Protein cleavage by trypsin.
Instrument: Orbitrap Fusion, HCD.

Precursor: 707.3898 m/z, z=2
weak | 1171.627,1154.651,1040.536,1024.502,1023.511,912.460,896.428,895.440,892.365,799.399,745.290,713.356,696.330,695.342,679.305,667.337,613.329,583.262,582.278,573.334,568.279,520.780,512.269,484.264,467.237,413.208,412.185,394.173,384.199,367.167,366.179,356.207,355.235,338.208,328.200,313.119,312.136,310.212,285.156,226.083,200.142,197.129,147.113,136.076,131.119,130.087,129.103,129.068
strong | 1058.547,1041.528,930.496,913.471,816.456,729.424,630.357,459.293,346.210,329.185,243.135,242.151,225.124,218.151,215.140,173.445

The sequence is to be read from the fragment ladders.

The precursor at m/z 707.3898, charge 2+, has a neutral mass of 1412.765 Da.

Starting from water plus a proton (19.018), the y series reads from the C-terminus:
y1 147.113: +128.095 = K
y2 218.151: +71.038 = A
y3 346.210: +128.059 = Q
y4 459.293: +113.083 = L/I
y5 573.334: +114.041 = N
y6 630.357: +57.023 = G
y7 729.424: +99.067 = V
y8 816.456: +87.032 = S
y9 930.496: +114.040 = N
y10 1058.547: +128.051 = Q
y11 1171.627: +113.080 = L/I
MH+ exceeds the last y ion by 242.15, corresponding to a gap (could be E + L/I, or K + N, in either order)

From these steps alone: <gap 242.15>LQNSVGNLQAK. Each L may be isoleucine.

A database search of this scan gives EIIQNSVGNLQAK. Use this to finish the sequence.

242.15: EI, 242.127 by calculation
Peptide mass: 1412.762 Da (calculated).

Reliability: 0.99
Annotation: 215.140 a2; 630.357 y6; 243.135 b2; 930.496 y9; 242.151 internal IQ; 816.456 y8; 1041.528 y10-NH3; 729.424 y7; 1058.547 y10; 346.210 y3; 225.124 b2-H2O; 459.293 y4; 329.185 y3-NH3; 913.471 y9-NH3; 218.151 y2; 129.103 y1-H2O; 147.113 y1; 520.780 y10-H2O²⁺; 338.208 b3-H2O; 328.200 y3-H2O; 1171.627 y11; 573.334 y5; 1040.536 y10-H2O; 130.087 y1-NH3; 613.329 y6-NH3; 285.156 internal GNL; 355.235 internal IIQ; 667.337 b6-H2O